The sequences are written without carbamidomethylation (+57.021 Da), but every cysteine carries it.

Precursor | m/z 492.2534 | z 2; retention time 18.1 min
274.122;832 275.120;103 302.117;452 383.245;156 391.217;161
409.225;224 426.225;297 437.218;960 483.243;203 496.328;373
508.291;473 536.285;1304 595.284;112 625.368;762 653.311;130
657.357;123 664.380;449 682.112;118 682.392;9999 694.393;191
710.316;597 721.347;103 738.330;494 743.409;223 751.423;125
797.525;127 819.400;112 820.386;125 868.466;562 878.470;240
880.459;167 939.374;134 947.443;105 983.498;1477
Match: DWGELHVK, firm, 99%
Molecular formula: C45H66N12O13 | Calculated mass: 982.4872 Da | Cleavages seen: 6 of 7 | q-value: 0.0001
Interpreted peaks:
ion	m/z
y6+	682.39
precursor+	983.50
internal GELH	437.22
a2+	274.12
y5+	625.37
y7+	868.47
b6+	738.33
b2+	302.12
y6-H2O+	664.38
y4+	496.33
y7-NH3++	426.23
precursor-H2O++	483.24
y3+	383.25
b7-H2O+	819.40

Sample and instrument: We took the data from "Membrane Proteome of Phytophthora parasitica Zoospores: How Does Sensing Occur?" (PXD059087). Organism: Phytophthora nicotianae. The sample: material: zoospore flagella membrane fraction; time: zoospore stage; medium: V8 liquid medium, then 2% water agar for 7 days, zoospores released in water; extract: membrane-enriched (Mem-PER), SDS-PAGE gel band in-gel tryptic digest. For digestion, trypsin was used. Spectrometer: timsTOF Pro.